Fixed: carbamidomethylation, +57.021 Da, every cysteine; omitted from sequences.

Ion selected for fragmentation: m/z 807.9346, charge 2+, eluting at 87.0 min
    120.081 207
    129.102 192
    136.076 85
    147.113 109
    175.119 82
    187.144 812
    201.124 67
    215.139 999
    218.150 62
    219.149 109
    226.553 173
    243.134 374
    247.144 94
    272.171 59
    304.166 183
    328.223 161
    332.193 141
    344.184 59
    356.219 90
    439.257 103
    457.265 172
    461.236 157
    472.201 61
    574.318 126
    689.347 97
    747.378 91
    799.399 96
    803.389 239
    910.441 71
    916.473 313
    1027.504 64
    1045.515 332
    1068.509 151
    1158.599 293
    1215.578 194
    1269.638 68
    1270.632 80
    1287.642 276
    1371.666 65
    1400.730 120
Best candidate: TLIELELNDIENAK
Confidence in the match: 0.99
Lower-ranked matches: n/a
Precursor mass error: +2.1 ppm | Intensity explained: 76% | Protein match: Methylase of chemotaxis methyl-accepting protein (Ferpe_1326, H9UD10) | Residues: 346-359 | Organism: Fervidobacterium pennivorans | Neutral mass: 1613.855 Da | Stretches of unproven order: T1-L2
Fragment ions: 147.113 is y(1)+ +K; 218.150 is y(2)+ +A; 332.193 is y(3)+ +N; 461.236 is y(4)+ +E; 574.318 is y(5)+ +I; 689.347 is y(6)+ +D; 803.389 is y(7)+ +N; 916.473 is y(8)+ +L; 1045.515 is y(9)+ +E; 1158.599 is y(10)+ +L; 1287.642 is y(11)+ +E; 1400.730 is y(12)+ +I; 215.139 is b(2)+ +TL; 328.223 is b(3)+ +I; 457.265 is b(4)+ +E; 129.102 is y(1)-H2O+; 201.124 is y(2)-NH3+; 1027.504 is y(9)-H2O+; 1269.638 is y(11)-H2O+; 439.257 is b(4)-H2O+; 187.144 is a(2)+; 243.134 is int. IE; 356.219 is int. LIE; 472.201 is int. ELND; 1270.632 is y(11)-H2O+ M+1

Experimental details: This one is from Fervidobacterium pennivorans DSM 9078. Recorded for this sample: strain: DSM 9078; genome: CP003260. The protein sample was treated with trypsin for digestion. Note that the instrument was Orbitrap Exploris 480.